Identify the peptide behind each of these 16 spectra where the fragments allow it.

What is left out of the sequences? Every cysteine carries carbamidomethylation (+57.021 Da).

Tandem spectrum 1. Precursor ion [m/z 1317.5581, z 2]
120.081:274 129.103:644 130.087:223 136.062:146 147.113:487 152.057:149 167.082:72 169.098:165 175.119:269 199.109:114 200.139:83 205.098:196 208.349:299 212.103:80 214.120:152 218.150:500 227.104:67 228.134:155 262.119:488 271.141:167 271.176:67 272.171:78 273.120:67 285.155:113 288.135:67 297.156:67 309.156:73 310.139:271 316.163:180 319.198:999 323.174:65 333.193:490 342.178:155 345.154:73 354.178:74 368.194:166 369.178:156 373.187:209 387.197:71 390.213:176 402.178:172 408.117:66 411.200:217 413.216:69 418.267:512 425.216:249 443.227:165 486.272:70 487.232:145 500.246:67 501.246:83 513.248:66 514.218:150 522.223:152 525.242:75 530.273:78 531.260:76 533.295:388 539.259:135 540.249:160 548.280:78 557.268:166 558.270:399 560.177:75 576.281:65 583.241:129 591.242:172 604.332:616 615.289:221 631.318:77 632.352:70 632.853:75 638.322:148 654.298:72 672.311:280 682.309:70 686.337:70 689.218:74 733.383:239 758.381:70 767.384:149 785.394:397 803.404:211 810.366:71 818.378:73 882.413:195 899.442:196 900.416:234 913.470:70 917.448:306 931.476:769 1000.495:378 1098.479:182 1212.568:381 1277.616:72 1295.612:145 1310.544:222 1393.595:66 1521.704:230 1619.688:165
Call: FGGVGSAGGLNPET(ph)PDS(ph)PTEADVTAK
How sure: 98%
Identified fragments:
120.08 → immonium F
129.10 → y_1-H2O
130.09 → y_1-NH3
147.11 → y_1
199.11 → internal PT
200.14 → y_2-H2O
205.10 → b_2
212.10 → internal NP
214.12 → internal GGV
218.15 → y_2
227.10 → internal PE
228.13 → internal LN
262.12 → b_3
271.14 → internal GGVG
273.12 → internal GSAG
285.16 → internal GLN
319.20 → y_3
342.18 → internal GGLN
408.12 → internal PET(ph)
418.27 → y_4
487.23 → b_6-H2O
514.22 → internal PTEAD
533.30 → y_5
548.28 → a_7
558.27 → b_7-H2O
576.28 → b_7
604.33 → y_6
615.29 → b_8-H2O
672.31 → b_9-H2O
733.38 → y_7
785.39 → b_10-H2O
803.40 → b_10
899.44 → b_11-H2O
900.42 → b_11-NH3
913.47 → y_9-H2O
917.45 → b_11
931.48 → y_9
1000.50 → y_10-H3PO4
1098.48 → y_10
1212.57 → y_12-H3PO4
1310.54 → y_12
1393.60 → y_13-H3PO4
1619.69 → y_15-H3PO4

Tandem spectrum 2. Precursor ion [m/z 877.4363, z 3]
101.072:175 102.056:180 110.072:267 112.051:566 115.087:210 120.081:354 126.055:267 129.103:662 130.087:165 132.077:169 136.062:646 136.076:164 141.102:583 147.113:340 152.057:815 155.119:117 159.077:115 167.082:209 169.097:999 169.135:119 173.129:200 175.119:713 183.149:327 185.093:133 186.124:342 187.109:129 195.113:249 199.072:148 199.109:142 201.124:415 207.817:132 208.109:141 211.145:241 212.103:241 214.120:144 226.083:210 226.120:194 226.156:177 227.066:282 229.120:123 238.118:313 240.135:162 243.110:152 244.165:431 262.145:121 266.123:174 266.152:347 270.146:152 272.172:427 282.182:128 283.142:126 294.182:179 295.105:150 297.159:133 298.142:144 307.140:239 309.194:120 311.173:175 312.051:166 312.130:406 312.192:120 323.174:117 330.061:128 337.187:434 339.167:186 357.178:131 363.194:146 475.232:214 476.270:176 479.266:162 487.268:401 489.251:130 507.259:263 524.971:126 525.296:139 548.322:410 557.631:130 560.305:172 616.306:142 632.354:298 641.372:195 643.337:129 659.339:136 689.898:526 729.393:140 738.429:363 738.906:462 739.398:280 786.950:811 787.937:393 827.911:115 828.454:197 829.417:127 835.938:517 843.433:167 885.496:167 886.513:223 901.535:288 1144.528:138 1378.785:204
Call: no peptide assigned

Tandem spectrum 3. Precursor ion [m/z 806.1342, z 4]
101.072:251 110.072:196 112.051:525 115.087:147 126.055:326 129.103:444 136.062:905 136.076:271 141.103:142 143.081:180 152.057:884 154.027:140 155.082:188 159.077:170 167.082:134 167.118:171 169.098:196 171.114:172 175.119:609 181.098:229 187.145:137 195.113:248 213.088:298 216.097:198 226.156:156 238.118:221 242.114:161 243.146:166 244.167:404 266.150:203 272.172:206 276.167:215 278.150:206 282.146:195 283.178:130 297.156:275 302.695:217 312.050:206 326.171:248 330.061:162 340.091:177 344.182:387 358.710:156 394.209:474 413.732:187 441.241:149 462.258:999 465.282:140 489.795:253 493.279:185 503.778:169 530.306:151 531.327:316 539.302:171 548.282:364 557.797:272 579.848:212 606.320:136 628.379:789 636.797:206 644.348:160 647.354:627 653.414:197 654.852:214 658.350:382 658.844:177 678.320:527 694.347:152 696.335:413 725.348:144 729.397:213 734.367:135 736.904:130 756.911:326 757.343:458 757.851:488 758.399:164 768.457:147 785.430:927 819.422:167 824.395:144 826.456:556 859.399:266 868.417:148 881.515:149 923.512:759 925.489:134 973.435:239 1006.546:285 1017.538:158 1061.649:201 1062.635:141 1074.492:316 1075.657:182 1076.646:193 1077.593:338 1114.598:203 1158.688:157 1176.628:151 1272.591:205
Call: unassigned

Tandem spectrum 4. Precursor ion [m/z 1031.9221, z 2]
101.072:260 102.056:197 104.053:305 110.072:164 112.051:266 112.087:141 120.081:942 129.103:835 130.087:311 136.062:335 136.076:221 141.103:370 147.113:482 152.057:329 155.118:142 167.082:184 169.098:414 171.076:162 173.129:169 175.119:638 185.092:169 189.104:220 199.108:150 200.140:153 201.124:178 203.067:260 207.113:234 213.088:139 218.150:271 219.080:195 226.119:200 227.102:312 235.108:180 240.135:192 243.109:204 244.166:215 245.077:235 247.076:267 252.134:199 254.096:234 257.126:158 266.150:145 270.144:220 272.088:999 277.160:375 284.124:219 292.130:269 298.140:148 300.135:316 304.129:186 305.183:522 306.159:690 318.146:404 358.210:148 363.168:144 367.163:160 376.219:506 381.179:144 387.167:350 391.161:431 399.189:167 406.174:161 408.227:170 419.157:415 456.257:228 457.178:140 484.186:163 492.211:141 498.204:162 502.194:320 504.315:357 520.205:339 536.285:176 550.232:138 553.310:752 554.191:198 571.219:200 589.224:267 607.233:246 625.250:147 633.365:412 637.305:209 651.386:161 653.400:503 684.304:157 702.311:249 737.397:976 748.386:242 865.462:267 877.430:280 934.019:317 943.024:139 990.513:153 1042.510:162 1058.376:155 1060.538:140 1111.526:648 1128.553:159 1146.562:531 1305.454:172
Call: not identified

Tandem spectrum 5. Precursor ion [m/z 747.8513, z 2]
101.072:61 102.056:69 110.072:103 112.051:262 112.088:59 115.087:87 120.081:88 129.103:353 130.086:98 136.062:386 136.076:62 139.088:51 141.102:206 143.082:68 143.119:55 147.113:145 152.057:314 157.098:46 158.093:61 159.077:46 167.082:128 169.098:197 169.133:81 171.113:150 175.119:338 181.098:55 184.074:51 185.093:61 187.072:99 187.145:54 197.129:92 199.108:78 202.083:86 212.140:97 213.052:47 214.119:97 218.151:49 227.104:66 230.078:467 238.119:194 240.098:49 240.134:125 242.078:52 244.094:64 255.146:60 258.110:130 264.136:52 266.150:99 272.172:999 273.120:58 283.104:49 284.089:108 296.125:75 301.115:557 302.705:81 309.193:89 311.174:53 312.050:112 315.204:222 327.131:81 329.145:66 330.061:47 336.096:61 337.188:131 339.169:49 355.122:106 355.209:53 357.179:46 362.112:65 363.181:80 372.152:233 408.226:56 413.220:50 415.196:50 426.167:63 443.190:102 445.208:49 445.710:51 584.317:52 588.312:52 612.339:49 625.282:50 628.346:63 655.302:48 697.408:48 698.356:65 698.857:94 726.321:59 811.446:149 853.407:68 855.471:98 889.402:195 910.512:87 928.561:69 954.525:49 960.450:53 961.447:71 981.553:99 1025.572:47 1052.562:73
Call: NDAAAVNLTATT(ph)PR
How sure: 95%
Identified fragments:
112.09 → immonium R-NH3
158.09 → y_1-NH3
175.12 → y_1
202.08 → a_2
213.05 → b_2-NH3
214.12 → internal AAA
230.08 → b_2
255.15 → y_2-NH3
258.11 → internal DAA
272.17 → y_2
273.12 → a_3
283.10 → b_3-H2O
284.09 → b_3-NH3
301.12 → b_3
329.15 → internal DAAA
355.12 → b_4-NH3
355.21 → y_3-H3PO4
372.15 → b_4
415.20 → a_5
426.17 → b_5-NH3
443.19 → b_5
628.35 → y_6-H3PO4
698.86 → precursor-H3PO4++
726.32 → y_6
853.41 → b_9-NH3
855.47 → y_8-H3PO4
1025.57 → y_10-H3PO4

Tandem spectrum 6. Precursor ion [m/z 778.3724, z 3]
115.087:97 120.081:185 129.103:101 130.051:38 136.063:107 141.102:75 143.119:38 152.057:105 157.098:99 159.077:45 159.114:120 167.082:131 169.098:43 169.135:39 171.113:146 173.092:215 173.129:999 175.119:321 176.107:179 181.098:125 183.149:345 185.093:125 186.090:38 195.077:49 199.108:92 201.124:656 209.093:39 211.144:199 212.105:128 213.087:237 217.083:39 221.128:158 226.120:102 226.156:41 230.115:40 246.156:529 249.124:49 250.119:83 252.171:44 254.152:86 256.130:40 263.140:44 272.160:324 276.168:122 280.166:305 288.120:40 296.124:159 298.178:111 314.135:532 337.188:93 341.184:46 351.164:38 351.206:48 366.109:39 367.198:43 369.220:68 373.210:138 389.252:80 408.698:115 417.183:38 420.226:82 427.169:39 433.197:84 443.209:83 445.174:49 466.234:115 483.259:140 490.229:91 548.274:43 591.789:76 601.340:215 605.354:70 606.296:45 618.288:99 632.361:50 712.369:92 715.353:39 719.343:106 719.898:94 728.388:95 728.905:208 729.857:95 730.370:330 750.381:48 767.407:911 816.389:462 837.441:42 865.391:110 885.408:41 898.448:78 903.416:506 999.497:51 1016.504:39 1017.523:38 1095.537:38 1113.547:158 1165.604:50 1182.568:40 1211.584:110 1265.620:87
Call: SIATPLSANPTS(ph)PISPTQEDAR
How sure: 90%
Identified fragments:
173.13 → a_2
175.12 → y_1
181.10 → y_3++
201.12 → b_2
246.16 → y_2
254.15 → b_3-H2O
272.16 → b_3
280.17 → internal PLS-H2O
298.18 → internal PLS
351.16 → y_6-H2O++
366.11 → internal PTS(ph)
369.22 → internal PLSA
373.21 → b_4
408.70 → y_7++
443.21 → y_8-H2O++
483.26 → internal PLSAN
490.23 → y_4
548.27 → y_10-H2O++
591.79 → y_11-H3PO4++
618.29 → y_5
719.34 → y_6
816.39 → y_7
837.44 → b_9-H2O
885.41 → y_8-H2O
903.42 → y_8
1016.50 → y_9
1017.52 → y_9 iso1
1095.54 → y_10-H2O
1113.55 → y_10
1182.57 → y_11-H3PO4

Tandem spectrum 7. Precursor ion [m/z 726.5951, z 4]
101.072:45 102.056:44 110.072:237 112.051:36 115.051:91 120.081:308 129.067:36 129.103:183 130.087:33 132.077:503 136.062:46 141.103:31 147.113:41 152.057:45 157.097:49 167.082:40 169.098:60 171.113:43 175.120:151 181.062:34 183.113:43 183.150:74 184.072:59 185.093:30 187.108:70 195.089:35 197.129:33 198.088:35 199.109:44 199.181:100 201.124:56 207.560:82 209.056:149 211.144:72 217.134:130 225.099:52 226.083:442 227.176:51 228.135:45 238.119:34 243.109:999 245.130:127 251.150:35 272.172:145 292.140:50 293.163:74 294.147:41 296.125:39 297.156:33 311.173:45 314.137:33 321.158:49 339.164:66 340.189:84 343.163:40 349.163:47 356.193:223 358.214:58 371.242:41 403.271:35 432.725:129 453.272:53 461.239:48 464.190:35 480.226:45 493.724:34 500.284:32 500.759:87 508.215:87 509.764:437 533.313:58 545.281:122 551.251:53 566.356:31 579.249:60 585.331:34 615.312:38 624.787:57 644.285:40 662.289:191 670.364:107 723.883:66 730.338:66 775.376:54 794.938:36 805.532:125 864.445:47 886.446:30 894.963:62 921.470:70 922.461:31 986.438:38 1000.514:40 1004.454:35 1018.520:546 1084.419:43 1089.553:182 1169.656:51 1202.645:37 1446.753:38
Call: unknown

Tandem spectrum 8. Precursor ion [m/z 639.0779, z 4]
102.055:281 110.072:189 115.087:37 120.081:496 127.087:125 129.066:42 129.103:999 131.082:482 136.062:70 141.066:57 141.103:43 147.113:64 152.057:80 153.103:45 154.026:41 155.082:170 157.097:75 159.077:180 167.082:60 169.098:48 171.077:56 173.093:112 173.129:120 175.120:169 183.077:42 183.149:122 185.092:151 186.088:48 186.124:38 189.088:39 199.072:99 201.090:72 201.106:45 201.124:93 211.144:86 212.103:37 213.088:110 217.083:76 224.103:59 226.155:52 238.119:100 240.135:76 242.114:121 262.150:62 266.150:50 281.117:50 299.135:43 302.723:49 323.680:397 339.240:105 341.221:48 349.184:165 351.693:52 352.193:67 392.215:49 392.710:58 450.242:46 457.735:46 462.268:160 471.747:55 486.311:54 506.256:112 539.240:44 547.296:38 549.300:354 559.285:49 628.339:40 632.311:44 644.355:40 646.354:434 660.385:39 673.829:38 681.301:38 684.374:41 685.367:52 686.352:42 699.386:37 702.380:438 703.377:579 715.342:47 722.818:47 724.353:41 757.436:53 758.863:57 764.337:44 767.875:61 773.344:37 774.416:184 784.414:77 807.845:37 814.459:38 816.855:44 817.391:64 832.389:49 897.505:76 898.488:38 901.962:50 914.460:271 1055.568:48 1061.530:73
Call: none found

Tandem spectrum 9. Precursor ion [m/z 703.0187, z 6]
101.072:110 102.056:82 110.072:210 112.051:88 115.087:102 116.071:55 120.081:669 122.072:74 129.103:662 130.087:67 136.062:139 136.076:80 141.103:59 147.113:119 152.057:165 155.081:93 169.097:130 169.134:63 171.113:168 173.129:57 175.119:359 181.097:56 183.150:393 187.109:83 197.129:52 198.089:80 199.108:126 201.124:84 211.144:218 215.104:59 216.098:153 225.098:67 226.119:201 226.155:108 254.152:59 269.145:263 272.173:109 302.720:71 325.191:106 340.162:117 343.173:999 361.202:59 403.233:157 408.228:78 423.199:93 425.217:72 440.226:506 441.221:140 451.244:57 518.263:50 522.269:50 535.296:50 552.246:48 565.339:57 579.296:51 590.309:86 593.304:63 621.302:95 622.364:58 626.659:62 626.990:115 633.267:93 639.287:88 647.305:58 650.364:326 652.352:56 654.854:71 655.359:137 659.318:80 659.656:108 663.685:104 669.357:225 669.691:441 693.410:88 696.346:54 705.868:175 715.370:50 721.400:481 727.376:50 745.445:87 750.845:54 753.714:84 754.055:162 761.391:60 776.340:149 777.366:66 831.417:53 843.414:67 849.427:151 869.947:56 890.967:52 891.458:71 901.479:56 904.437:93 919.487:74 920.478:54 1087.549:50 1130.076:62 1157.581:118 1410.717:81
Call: none found

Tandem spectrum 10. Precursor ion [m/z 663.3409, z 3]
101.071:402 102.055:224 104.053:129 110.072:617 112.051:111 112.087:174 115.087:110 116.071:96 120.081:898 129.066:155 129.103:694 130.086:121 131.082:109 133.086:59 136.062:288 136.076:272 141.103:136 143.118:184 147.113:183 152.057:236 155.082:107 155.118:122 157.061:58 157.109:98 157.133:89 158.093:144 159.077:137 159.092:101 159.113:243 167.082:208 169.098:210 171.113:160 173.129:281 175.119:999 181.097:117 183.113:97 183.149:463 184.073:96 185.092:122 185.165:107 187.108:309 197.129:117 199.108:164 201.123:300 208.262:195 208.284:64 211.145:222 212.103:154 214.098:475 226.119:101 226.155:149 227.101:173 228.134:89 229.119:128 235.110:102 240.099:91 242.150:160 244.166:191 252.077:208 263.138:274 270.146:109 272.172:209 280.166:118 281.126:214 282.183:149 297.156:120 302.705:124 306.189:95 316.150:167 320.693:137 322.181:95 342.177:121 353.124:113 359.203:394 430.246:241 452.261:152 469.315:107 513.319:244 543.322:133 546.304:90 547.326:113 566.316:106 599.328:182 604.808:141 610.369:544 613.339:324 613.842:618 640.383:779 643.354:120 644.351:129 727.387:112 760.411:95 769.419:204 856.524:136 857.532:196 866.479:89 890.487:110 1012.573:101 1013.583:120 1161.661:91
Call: none found

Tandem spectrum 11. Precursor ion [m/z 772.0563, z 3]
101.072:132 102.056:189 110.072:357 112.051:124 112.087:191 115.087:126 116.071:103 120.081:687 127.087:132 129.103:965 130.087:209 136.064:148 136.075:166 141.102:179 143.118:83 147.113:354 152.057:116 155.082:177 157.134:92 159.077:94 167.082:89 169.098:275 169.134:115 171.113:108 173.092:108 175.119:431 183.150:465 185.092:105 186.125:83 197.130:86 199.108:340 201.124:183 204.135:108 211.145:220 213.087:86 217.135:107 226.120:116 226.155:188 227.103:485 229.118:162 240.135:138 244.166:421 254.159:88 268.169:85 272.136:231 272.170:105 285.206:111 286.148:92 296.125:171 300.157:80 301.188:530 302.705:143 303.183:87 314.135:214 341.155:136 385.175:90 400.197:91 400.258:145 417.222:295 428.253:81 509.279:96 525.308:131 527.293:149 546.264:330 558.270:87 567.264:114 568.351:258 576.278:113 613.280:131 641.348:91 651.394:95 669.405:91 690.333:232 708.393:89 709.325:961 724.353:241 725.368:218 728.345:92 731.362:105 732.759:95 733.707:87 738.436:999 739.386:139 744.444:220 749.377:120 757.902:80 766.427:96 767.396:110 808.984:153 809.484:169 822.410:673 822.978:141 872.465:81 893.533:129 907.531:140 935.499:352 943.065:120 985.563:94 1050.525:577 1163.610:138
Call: RKS(ph)LTTPESAIDILYENQR
How sure: 55%
Could also be: RKSLTT(ph)PESAIDILYENQR [25%]; RKSLT(ph)TPESAIDILYENQR [15%]
Identified fragments under the best match:
101.07 → immonium Q
102.06 → immonium E
112.09 → immonium R-NH3
136.08 → immonium Y
175.12 → y_1
285.21 → b_2
296.13 → internal PES-H2O
300.16 → internal TTP
303.18 → y_2
314.14 → internal PES
385.18 → internal PESA
400.20 → y_3-NH3
417.22 → y_3
527.29 → b_10-H3PO4++
546.26 → y_4
576.28 → b_10++
613.28 → internal PESAID
641.35 → b_12-H3PO4++
669.41 → b_6-H3PO4
690.33 → b_12++
709.33 → y_5
749.38 → b_6-H2O
822.41 → y_6
935.50 → y_7
1050.53 → y_8
1163.61 → y_9

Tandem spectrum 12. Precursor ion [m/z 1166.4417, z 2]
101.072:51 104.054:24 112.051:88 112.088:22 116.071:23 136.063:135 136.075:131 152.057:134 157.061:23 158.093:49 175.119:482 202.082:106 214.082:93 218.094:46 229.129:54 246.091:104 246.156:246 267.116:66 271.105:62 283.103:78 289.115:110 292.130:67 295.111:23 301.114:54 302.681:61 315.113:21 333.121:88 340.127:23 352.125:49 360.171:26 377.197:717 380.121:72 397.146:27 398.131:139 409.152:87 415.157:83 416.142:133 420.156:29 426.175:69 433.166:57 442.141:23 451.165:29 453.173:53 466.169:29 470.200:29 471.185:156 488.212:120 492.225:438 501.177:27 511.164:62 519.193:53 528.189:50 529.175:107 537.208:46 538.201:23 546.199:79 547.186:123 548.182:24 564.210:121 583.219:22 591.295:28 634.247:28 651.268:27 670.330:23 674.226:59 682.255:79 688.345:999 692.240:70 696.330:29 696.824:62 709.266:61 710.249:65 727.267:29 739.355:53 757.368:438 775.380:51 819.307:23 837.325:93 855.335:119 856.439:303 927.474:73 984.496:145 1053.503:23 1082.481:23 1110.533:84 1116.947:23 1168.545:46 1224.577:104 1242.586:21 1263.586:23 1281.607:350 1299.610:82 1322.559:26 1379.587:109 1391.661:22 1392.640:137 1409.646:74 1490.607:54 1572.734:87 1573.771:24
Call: GSSSNMYQGGGGS(ph)GAVS(ph)PVDMAR
How sure: 99%
Identified fragments:
101.07 → immonium Q
104.05 → immonium M
112.09 → immonium R-NH3
136.08 → immonium Y
158.09 → y_1-NH3
175.12 → y_1
202.08 → internal SN
214.08 → b_3-H2O
218.09 → internal NM-CO
229.13 → y_2-NH3
246.09 → internal NM
246.16 → y_2
267.12 → internal MY-CO
271.11 → internal SSN-H2O
289.12 → internal SSN
292.13 → internal YQ
295.11 → internal MY
301.11 → b_4-H2O
315.11 → internal SNM-H2O
333.12 → internal SNM
360.17 → y_3-NH3
377.20 → y_3
409.15 → internal NMY
415.16 → b_5-H2O
416.14 → b_5-NH3
420.16 → internal SSNM
433.17 → b_5
492.23 → y_4
537.21 → internal NMYQ
546.20 → b_6-H2O
547.19 → b_6-NH3
548.18 → b_6-NH3 iso1
564.21 → b_6
591.30 → y_5
670.33 → y_6-H2O
682.26 → y_13++
688.35 → y_6
709.27 → b_7-H2O
710.25 → b_7-NH3
727.27 → b_7
757.37 → y_7-H3PO4
837.33 → b_8-H2O
855.34 → b_8
856.44 → y_8-H3PO4
927.47 → y_9-H3PO4
984.50 → y_10-H3PO4
1082.48 → y_10
1322.56 → y_14-H3PO4
1379.59 → b_16-H3PO4

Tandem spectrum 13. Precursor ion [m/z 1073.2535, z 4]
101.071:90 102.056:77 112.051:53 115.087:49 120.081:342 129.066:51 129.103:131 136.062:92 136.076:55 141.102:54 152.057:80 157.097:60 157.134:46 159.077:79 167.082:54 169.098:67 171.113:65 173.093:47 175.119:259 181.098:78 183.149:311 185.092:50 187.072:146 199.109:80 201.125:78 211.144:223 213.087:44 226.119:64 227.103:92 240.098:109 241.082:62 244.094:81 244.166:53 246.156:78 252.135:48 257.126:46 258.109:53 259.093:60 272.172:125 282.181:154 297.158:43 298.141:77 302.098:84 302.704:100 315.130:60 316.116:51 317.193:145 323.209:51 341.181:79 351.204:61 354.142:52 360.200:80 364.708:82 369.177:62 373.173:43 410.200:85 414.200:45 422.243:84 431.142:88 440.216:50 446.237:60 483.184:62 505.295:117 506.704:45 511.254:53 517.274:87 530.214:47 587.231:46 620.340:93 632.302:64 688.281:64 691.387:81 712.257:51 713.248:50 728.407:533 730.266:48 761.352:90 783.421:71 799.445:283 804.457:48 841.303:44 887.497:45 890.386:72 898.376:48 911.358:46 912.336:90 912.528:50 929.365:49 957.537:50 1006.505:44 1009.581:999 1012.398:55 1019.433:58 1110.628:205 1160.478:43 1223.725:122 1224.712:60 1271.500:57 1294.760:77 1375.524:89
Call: unknown

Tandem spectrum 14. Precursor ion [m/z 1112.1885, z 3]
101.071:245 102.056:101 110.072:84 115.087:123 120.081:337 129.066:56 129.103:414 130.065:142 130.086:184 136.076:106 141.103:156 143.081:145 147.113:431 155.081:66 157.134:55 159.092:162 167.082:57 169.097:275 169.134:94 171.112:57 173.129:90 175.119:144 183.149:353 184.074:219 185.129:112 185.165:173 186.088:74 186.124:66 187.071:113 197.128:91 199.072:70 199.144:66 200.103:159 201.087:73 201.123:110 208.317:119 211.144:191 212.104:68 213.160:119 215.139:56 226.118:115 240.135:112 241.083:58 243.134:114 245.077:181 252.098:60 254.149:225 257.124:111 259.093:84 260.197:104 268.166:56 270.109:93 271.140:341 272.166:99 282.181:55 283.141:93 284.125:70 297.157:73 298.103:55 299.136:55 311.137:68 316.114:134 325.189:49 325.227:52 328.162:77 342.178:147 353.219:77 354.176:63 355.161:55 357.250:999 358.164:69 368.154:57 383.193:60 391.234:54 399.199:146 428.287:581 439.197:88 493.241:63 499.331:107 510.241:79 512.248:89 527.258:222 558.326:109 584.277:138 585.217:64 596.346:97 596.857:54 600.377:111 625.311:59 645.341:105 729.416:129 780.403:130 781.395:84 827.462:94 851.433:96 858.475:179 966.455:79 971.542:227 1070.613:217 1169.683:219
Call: unknown

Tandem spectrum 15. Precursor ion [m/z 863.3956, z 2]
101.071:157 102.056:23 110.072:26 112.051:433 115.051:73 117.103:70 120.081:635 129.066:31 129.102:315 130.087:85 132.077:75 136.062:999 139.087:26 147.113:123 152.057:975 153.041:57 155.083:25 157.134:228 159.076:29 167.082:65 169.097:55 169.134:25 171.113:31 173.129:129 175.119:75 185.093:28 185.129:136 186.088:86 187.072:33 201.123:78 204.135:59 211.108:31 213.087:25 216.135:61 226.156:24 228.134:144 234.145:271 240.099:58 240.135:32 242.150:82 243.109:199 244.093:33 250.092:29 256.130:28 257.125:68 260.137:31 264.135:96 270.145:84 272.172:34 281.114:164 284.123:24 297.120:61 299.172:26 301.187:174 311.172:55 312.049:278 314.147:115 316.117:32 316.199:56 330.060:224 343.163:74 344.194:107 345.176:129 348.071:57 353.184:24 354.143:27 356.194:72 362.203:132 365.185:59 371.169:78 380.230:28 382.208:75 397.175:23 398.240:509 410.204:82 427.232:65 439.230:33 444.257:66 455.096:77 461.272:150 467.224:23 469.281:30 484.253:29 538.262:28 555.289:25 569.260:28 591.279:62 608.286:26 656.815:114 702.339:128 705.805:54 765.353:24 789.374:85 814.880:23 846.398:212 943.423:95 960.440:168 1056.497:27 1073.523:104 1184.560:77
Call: ALGGQQLNGSGS(ph)DVQSK
How sure: 75%
Could also be: ALGGQQLNGS(ph)GSDVQSK [20%]
Identified fragments under the best match:
101.07 → immonium Q
129.10 → y_1-H2O
130.09 → y_1-NH3
147.11 → y_1
157.13 → a_2
185.13 → b_2
216.14 → y_2-H2O
228.13 → internal LGG
234.15 → y_2
242.15 → b_3
243.11 → internal GGQ
299.17 → b_4
314.15 → internal GQQ
343.16 → internal DVQ
344.19 → y_3-H2O
345.18 → y_3-NH3
356.19 → internal QLN
362.20 → y_3
371.17 → internal GGQQ
410.20 → b_5-NH3
427.23 → b_5
461.27 → y_4
484.25 → internal QQLN
538.26 → b_6-NH3
555.29 → b_6
702.34 → y_7-H3PO4
705.81 → y_13-NH3++
789.37 → y_8-H3PO4
846.40 → y_9-H3PO4
960.44 → y_10-H3PO4
1073.52 → y_11-H3PO4

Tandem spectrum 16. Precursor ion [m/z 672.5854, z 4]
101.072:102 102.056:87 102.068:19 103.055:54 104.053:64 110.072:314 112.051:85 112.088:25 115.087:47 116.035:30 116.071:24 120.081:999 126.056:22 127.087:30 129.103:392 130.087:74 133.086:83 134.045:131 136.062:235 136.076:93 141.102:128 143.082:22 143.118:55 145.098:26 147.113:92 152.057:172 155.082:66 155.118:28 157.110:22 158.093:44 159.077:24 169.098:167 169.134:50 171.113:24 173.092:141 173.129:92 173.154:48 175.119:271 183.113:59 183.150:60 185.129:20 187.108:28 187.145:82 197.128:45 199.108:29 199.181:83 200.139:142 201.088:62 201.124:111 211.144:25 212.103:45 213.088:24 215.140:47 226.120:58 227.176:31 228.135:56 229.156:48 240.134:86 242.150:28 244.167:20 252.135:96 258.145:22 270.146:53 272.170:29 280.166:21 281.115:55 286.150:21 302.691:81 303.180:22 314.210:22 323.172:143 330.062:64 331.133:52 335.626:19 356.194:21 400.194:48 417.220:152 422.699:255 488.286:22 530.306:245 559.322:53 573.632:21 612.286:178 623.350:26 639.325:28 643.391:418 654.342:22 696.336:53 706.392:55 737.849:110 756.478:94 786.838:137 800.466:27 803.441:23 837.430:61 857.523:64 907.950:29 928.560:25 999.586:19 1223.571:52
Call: unknown

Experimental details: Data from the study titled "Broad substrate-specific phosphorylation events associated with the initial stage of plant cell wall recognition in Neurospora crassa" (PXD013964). This sample is of Neurospora crassa origin. Note that the instrument was Q Exactive.